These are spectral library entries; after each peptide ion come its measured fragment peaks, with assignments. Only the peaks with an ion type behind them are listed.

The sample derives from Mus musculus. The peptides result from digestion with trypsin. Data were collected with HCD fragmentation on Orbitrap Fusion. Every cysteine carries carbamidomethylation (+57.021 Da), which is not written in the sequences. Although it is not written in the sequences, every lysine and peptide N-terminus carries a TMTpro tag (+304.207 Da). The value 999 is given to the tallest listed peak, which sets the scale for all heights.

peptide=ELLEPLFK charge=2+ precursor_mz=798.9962
102.0553/171 immonium E
120.0812/174 immonium F
305.2155/352 intact tag
434.2588/432 b1
451.3217/999 y1
547.3430/413 b2
581.3639/208 y2-NH3
598.3934/264 y2
660.4279/445 b3
789.4710/656 b4
808.5286/884 y4
937.5744/181 y5
999.6031/173 b6
Confidence: almost certain